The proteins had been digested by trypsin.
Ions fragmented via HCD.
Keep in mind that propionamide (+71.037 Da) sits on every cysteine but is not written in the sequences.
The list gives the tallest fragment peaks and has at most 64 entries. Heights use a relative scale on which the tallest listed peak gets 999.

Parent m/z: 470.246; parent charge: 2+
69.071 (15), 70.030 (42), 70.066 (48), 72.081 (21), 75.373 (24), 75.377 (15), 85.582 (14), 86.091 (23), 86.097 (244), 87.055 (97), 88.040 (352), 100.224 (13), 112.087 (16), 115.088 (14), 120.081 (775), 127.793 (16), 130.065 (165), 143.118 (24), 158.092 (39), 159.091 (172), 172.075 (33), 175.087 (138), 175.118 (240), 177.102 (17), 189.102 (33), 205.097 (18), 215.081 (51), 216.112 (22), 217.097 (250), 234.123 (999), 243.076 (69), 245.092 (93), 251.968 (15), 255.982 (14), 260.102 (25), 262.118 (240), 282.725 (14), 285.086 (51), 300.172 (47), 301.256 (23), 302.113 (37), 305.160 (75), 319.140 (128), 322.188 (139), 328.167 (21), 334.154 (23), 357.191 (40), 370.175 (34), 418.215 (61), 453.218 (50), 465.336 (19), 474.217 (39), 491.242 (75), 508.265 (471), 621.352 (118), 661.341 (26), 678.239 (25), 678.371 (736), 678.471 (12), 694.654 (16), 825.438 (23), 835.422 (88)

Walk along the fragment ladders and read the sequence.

Precursor m/z = 470.246, charge = 2+, neutral mass = 938.477 Da.

Series: y; read from: C-terminus; start: water plus a proton (19.018):
y1 175.118: +156.100 = R
y2 322.188: +147.070 = F
y3 508.265: +186.077 = W
y4 621.352: +113.087 = L/I
y5 678.371: +57.019 = G
y6 825.438: +147.067 = F
Difference between MH+ and the last y ion: 114.05 = N

For the b series, read from the N-terminus and start from a proton (1.007):
b2 262.118: +261.111 = maybe F + N; order not shown
b3 319.140: +57.022 = G

NFGIWFR is the matched peptide, and its calculated mass is 938.476 Da. Telling L from I takes more than these masses.

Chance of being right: 99%
Fragment ions:
ion	m/z
a2	234.123
Imm-F	120.081
y5	678.371
y3	508.265
Imm-L/I	86.097
b2	262.118
y1	175.118
Imm-W	159.091
y2	322.188
b3	319.140
y4	621.352
a1	87.055
b2-NH3	245.092
y3-NH3	491.242
y2-NH3	305.160
internal IW	300.172
internal GIW	357.191
y1-NH3	158.092
b3-NH3	302.113
y5-NH3	661.341
y6	825.438
internal WF	334.154
internal FG	205.097
internal FG-CO	177.102
Imm-R-NH3	112.087